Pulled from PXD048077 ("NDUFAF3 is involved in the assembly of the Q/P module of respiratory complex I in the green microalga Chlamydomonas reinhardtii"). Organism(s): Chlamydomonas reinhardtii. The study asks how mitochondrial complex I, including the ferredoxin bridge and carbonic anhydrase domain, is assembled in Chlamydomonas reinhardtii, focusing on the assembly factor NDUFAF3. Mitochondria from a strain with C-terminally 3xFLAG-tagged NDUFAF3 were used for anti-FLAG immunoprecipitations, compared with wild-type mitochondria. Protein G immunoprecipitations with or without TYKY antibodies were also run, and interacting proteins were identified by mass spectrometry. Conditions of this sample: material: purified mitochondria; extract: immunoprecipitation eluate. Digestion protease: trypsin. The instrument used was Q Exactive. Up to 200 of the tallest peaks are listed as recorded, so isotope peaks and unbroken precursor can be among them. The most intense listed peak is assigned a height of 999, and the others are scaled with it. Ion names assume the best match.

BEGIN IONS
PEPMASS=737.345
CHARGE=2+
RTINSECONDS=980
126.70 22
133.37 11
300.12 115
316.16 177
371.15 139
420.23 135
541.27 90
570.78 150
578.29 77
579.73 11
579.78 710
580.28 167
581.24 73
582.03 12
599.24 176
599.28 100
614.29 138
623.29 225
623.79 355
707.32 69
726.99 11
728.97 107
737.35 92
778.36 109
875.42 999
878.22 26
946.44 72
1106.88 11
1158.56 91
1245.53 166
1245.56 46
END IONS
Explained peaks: y4 (420.23), y6 +AS (578.29), y7 +E (707.32), y8 +A (778.36), y9 +P (875.42), y10 +A (946.44), y12 +PD (1158.56), y12^2 (579.78), y13 +S (1245.56), y13^2 (623.29), b3 +DLS (316.16), b6 +PDA (599.28), y12-H2O^2 (570.78), y13-H2O^2 (614.29), p^2 (737.35), internal SPDA (371.15), y12^2 M+1 (580.28)
ID: DLSPDAPAEASTSGR
Estimated confidence: high, 99%
Calculated monoisotopic mass: 1472.6743 Da; Intensity explained: 75%; Backbone bonds with an ion: 8 of 14; Protein: Uncharacterized protein (CHLRE_02g077200v5, A0A2K3E093); Organism: Chlamydomonas reinhardtii